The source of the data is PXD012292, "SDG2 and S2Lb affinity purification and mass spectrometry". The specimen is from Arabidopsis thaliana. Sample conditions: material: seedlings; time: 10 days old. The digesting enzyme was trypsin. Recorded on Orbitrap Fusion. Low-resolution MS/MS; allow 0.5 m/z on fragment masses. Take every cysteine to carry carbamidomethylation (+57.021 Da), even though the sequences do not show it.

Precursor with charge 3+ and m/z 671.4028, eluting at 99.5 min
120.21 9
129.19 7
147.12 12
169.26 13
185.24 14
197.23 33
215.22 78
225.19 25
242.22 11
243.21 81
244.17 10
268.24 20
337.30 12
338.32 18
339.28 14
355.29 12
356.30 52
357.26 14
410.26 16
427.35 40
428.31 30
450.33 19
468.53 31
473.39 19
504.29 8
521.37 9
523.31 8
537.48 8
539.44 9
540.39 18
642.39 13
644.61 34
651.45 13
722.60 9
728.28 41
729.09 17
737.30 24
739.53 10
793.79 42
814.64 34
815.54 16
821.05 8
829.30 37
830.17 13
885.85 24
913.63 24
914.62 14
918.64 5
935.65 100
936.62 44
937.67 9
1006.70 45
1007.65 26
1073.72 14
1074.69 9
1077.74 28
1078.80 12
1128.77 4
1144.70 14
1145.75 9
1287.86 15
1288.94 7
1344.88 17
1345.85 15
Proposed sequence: [+42.0106]-SLLALQGPLAAPVLQHLTK (confidence 0.70); else other (confidence 0.30)
Identified fragments:
129.19,y1-18
147.12,y1
215.22,a2
225.19,b2-18
243.21,b2
338.32,b3-18
356.30,b3
357.26,b3 isotope
427.35,b4
468.53,b9^2+
539.44,y10^2+ or b11^2+
540.39,b5
644.61,y12^2+
651.45,b6-17
722.60,y6-17
737.30,y14^2+
739.53,y6
793.79,y15^2+
829.30,y16^2+
885.85,y17^2+
935.65,y8 or b9
1006.70,y9 or b10
1077.74,y10 or b11
1287.86,y12
1288.94,y12 isotope
1344.88,y13
1345.85,y13 isotope